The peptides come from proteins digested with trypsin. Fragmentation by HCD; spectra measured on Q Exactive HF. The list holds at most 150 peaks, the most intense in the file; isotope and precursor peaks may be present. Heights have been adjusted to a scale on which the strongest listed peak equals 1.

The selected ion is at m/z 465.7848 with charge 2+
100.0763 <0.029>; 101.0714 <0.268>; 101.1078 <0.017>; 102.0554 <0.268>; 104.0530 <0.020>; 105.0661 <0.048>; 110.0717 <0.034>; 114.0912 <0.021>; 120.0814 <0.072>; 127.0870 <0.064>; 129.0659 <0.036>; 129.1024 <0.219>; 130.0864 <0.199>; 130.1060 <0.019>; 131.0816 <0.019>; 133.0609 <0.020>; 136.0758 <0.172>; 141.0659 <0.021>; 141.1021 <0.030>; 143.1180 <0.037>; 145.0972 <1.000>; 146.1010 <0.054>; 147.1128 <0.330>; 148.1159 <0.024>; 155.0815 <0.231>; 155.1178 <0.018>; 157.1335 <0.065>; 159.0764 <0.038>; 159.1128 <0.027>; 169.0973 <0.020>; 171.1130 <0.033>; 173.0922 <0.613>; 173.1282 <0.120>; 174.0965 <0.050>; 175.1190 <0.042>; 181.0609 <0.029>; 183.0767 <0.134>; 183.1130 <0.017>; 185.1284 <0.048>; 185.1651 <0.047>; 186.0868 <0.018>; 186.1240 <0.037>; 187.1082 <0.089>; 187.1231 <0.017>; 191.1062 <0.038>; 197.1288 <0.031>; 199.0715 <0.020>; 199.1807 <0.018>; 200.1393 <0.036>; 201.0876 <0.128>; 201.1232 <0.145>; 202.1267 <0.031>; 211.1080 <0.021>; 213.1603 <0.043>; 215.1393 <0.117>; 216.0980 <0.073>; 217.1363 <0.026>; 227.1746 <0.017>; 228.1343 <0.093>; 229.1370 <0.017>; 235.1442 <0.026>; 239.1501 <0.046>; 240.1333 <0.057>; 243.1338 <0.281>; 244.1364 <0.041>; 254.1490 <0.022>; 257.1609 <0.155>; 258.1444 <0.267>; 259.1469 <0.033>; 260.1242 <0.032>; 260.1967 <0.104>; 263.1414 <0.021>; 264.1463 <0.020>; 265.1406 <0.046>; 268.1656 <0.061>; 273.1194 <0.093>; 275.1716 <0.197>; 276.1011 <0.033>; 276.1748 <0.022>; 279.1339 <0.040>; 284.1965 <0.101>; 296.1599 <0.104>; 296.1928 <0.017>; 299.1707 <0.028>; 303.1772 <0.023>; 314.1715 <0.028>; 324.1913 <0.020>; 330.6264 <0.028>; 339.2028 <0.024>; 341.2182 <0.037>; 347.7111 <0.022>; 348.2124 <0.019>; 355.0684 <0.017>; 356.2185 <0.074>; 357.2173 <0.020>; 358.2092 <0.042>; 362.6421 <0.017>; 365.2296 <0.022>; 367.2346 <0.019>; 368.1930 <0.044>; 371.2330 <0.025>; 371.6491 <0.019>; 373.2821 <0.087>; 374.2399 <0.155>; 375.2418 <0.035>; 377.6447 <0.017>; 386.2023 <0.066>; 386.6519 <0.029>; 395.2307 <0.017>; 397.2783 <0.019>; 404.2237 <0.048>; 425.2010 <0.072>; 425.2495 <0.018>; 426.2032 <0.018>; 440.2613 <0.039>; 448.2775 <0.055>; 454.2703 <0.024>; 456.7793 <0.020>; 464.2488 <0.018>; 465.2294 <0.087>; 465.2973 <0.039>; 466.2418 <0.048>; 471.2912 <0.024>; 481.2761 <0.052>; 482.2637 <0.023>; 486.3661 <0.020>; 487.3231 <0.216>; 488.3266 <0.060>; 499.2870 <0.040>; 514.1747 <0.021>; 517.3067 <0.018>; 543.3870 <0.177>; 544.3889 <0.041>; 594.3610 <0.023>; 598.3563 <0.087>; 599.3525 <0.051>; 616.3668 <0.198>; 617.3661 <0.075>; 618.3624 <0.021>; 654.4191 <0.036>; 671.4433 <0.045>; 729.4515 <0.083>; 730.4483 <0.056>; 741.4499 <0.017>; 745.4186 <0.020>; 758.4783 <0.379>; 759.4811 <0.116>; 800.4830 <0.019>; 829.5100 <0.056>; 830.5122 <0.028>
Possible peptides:
#1 TASQGLLLK (secure, 99%)
Elemental formula: C41H75N11O13
Calculated mass: 929.5546 Da
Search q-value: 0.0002
What each peak is: 145.0972 = a2 | 173.0922 = b2 | 758.4783 = y7 | 147.1128 = y1 | 101.0714 = immonium Q | 155.0815 = b2-18 | 129.1024 = y1-18 | 130.0864 = y1-17 | 543.3870 = y5 | 759.4811 = y7 isotope | 260.1967 = y2 | 284.1965 = internal GLL | 273.1194 = internal SQG | 373.2821 = y3 | 386.2023 = internal SQGL | 829.5100 = y8 | 146.1010 = a2 isotope | 174.0965 = b2 isotope | 671.4433 = y6 | 544.3889 = y5 isotope | 654.4191 = y6-17 | 260.1242 = b3 | 299.1707 = internal QGL | 830.5122 = y8 isotope | 371.2330 = y7-17^2 | 148.1159 = y1 isotope | 486.3661 = y4 | 456.7793 = precursor-18^2 | 397.2783 = internal GLLL | 130.1060 = y1-18 isotope | 741.4499 = y7-17 | 101.1078 = immonium K